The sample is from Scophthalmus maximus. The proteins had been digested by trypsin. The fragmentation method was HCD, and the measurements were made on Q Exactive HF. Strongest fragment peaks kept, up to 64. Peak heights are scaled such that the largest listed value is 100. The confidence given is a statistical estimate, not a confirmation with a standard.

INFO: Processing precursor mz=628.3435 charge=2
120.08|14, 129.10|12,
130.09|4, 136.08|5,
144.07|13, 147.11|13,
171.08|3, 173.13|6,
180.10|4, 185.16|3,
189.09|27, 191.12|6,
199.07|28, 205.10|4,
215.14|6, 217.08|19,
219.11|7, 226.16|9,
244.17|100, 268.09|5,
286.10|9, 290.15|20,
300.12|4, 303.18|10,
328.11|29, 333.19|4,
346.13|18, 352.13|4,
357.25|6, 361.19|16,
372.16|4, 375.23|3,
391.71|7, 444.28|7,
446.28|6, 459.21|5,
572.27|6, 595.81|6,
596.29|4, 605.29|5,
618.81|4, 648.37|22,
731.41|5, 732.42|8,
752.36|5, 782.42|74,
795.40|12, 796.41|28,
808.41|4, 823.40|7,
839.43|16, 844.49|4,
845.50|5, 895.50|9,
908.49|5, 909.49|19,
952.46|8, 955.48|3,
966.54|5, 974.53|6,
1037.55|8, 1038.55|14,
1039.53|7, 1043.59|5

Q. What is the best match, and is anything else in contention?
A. AFAALPIGPDQR
Probability: 99%

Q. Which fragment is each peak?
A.
303.18: y(2)
782.42: y(7)
391.71: y(7) 2+
895.50: y(8)
966.54: y(9)
219.11: b(2)
290.15: b(3)
361.19: b(4)
191.12: a(2)
333.19: a(4)
120.08: imm F
Probable second peptide in the scan: DTELM[+15.9949]GFSIPK/2 at m/z 627.31, with y(1) 147.11, b(2) 217.08, y(2) 244.17, b(3) 346.13, y(3) 357.25, y(4) 444.28, b(4) 459.21, y(6) 648.37, y(7) 795.40, y(8) 908.49